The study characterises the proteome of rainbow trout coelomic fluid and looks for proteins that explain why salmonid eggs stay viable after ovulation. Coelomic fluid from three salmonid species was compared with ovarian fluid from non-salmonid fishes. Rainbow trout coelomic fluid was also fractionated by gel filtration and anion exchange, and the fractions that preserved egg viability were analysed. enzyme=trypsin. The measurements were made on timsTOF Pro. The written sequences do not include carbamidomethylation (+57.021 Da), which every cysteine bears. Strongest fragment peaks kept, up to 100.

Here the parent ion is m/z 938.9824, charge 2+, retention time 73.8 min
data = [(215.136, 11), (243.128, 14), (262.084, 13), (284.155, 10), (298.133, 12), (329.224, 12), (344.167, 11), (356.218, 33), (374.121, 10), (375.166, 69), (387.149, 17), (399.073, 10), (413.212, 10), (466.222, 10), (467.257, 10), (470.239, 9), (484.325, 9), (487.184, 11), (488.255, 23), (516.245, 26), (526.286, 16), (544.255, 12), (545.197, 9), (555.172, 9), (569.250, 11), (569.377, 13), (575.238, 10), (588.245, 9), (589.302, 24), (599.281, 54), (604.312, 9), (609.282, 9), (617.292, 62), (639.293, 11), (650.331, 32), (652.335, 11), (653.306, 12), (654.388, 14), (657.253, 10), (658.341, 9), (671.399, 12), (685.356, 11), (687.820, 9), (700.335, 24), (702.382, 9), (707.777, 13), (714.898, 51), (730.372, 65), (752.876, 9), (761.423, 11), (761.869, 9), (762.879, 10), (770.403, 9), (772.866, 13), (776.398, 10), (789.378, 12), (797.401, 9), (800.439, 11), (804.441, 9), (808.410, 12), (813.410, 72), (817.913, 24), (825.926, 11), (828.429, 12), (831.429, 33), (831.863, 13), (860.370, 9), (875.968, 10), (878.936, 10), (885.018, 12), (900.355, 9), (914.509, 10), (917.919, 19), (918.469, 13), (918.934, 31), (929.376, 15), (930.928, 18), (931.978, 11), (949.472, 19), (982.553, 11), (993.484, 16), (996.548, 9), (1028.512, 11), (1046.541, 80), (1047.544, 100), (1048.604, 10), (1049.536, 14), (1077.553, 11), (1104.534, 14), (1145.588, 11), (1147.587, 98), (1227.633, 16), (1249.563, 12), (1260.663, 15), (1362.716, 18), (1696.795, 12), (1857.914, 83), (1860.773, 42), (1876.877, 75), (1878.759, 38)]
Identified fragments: 215.14 -> a2; 329.22 -> y3-H2O; 356.22 -> b3; 375.17 -> internal ICT; 488.26 -> a4; 516.25 -> b4; 589.30 -> a5; 599.28 -> b5-H2O; 617.29 -> b5; 650.33 -> y6; 702.38 -> a6; 730.37 -> b6; 752.88 -> y14-NH3(2+); 813.41 -> b7-H2O; 817.91 -> y15(2+); 831.43 -> b7; 949.47 -> y9; 1028.51 -> y10-H2O; 1046.54 -> y10; 1047.54 -> y10 13C; 1147.59 -> y11; 1227.63 -> b11; 1260.66 -> y12
Peptide call: IEICTLTPDAITSDSIK - secure
Chemical formula: C80H137N19O30S; Calculated mass: 1875.9499 Da; Mass error: +0.2 ppm; Matched intensity: 44%; Cleavages seen: 8 of 16; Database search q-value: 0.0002; Measured neutral mass: 1875.950 Da; Residues whose order the peaks leave open: I1-E2, D9-I11, T12-K17